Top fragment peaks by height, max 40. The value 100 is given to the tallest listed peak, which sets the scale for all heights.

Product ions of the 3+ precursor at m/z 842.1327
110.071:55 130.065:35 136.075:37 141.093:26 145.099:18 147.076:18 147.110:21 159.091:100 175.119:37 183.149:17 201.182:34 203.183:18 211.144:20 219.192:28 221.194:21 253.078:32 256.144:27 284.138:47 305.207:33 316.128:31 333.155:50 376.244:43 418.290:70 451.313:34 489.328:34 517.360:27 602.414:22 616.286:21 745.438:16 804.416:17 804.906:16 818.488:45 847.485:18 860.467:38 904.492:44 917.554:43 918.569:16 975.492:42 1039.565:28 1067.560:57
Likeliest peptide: [iTRAQ8plex]-AILSEVPLIDGHN[Deamidated]DLVMNIR
Probability correct: 0.90
Other candidates: -
Molecular formula: C104[13C]7H186N29[15N]O34S
Backbone bonds with an ion: 9 of 19
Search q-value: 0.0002
Source protein: Dipeptidase (C7M84_020850, A0A3R7P503)
Precursor neutral mass: 2523.376 Da
Residues the ladder does not order: S4-E5, P7-H12, L15-I19
Labelled peaks:
ion	m/z
immonium H	110.071
y1	175.119
b1	376.244
b2	489.328
b3	602.414
y6	745.438
y14²⁺	804.416
b5	818.488
y7	860.467
b6	917.554
y8	975.492

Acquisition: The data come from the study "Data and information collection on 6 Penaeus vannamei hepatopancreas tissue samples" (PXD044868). This one is from Penaeus vannamei. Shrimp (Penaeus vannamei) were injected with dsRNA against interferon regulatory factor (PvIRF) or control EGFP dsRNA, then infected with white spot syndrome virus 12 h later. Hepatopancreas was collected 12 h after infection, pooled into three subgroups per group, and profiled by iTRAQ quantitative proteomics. The protease here was trypsin. Acquisition was done on Q Exactive HF.